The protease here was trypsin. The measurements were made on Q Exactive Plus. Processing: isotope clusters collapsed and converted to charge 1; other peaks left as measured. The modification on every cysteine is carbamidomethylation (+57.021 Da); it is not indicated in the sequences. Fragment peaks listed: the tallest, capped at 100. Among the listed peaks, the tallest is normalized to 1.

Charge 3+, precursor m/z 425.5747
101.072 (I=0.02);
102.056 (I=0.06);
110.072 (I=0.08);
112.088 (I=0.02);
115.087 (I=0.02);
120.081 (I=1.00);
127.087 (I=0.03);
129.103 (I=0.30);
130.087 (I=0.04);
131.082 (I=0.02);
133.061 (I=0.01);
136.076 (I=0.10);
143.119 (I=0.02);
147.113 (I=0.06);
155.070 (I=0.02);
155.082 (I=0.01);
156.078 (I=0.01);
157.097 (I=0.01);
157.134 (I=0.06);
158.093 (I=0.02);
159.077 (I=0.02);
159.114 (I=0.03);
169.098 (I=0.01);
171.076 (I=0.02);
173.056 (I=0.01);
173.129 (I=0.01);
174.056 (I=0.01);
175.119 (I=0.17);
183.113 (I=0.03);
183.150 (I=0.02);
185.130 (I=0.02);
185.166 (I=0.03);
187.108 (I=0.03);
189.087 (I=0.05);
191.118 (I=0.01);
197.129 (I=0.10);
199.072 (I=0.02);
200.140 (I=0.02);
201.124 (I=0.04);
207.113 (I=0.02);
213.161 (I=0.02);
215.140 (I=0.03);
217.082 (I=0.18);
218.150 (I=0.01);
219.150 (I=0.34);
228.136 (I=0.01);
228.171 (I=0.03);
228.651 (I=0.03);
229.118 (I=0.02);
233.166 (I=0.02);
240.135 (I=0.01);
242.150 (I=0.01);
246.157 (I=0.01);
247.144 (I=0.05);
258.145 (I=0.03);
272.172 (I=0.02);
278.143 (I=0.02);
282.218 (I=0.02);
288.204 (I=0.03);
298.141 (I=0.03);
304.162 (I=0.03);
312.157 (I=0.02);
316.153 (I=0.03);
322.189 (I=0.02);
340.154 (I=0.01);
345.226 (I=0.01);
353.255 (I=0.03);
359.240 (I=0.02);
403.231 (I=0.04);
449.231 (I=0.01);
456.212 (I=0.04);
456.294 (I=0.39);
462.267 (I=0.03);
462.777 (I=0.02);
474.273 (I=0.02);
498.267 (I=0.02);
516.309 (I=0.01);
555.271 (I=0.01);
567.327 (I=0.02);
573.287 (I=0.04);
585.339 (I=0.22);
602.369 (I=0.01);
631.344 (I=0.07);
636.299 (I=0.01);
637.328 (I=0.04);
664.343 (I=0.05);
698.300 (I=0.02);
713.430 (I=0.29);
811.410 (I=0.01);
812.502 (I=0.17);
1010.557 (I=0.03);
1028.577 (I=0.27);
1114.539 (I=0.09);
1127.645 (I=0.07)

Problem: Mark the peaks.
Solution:
  175.12 y1+ +R
  288.20 y2+ +L
  359.24 y3+ +A
  456.29 y4+ +P
  228.65 y4++
  585.34 y5+ +E
  713.43 y6+ +K
  812.50 y7+ +V
  1028.58 y9+ +SE
  1127.65 y10+ +V
  247.14 b2+ +FV
  158.09 y1-NH3+
  567.33 y5-H2O+
  462.27 y8-H2O++
  1010.56 y9-H2O+
  219.15 a2+
  157.13 internal AL-CO
  159.11 internal VS-CO
  169.10 internal PA
  185.13 internal AL
  187.11 internal VS
  189.09 internal SE-CO
  199.07 internal SE-H2O
  201.12 internal EV-CO
  217.08 internal SE
  228.17 internal VK
  229.12 internal EV
  240.14 internal KE-H2O
  258.15 internal KE
  298.14 internal EPA
  316.15 internal VSE
  102.06 Imm-E
  112.09 Imm-R-NH3
  120.08 Imm-F

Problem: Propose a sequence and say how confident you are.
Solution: FVSEVKEPALR (0.99)

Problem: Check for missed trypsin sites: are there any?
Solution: The missed-cleavage count is 1, with no cut after K6.

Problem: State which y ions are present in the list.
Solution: y1, y2, y3, y4, y5, y6, y7, y9 and y10.